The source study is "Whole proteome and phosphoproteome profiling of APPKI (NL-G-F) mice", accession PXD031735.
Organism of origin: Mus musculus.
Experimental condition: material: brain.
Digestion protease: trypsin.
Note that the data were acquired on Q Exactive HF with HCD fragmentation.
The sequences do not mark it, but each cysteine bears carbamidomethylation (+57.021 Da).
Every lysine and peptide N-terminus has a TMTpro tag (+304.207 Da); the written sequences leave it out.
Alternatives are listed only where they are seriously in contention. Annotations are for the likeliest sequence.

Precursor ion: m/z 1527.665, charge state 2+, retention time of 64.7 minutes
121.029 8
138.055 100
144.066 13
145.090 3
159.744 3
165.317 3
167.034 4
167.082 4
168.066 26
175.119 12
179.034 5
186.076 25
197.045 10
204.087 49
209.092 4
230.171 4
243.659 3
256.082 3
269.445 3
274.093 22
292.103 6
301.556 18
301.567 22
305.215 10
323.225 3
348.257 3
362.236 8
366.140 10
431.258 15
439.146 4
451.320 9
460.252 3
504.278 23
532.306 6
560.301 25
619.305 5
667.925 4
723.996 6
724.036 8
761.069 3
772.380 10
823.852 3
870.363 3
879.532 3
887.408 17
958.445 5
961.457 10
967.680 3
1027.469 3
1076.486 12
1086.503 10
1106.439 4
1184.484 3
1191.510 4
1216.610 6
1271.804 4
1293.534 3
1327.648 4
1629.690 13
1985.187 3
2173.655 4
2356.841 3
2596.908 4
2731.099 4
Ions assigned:
175.119,y1 +R
504.278,y4 +TVE
619.305,y5 +D
961.457,y8 +VNE
1076.486,y9 +D
1191.510,y10 +D
1629.690,y14
362.236,b1 +G
870.363,b5
1184.484,b8 +DAQ
431.258,b2-H3PO4
560.301,b3-H3PO4
772.380,b5-H3PO4
887.408,b6-H3PO4
958.445,b7-H3PO4
1086.503,b8-H3PO4
1327.648,b10-H3PO4
305.215,intact tag
Suggested sequence: GS(+79.97)EPDDAQLQPPEDDDVNEDTVER (very strong, 99%)
Theoretical neutral mass: 3053.2947 Da | Cleavages seen: 10 of 23 | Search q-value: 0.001 | From protein: RELT-like protein 2 (Rell2, Q8BRJ3) | Location: 51-74 | Species: Mus musculus | Order not fixed by the main ion series: S2-D5, D6-Q8, L9-Q10, P11-D14, V17-E19, T21-E23